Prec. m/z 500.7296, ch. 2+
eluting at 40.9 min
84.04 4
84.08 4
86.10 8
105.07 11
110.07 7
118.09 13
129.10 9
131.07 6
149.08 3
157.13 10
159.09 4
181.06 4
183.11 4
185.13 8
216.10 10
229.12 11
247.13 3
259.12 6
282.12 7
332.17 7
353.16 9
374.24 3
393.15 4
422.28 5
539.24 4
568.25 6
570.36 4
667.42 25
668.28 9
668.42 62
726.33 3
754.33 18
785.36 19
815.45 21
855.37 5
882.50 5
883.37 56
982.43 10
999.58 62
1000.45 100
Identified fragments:
84.04 imm(E-H2O)
110.07 imm(H)
118.09 y1
159.09 imm(W)
216.10 b2
229.12 y2-H2O
247.13 y2
282.12 internal GSH
353.16 internal GSHA
568.25 b6
726.33 a7
754.33 b7
785.36 y7
855.37 a8
883.37 b8
1000.45 parent
Leading candidate: SQGSHAWEV
Estimated probability: 99%
Next best: none in contention
Elemental formula: C43H61N13O15; Monoisotopic mass: 999.4410 Da; Backbone bonds with an ion: 4 of 8; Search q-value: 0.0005; Source protein: E3 ubiquitin-protein ligase TRIM35 (TRIM35, Q9UPQ4); Precursor neutral mass: 999.445 Da; Order not shown by the fragments: S1-Q2, G3-A6
Apparently also in the isolation window: ALM[Oxidation]PPVKQV, charge 2, m/z 499.79; its peaks: b2 185.13, b3 332.17, y3 374.24, y5 570.36, y6 667.42

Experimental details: The sample originates from Homo sapiens. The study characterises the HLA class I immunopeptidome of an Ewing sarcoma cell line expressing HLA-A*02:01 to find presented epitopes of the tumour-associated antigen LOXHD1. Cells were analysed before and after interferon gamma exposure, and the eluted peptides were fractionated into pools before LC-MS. Sample conditions: run type: fraction series; strain: SK-N-MC expressing HLA-A*02:01; material: cells; health: Ewing sarcoma; treatment: untreated; extract: HLA class I peptides (bb7.2 immunoprecipitation); fraction: 7. Sample preparation did not include digestion with a protease. Instrument for these spectra: Orbitrap Fusion.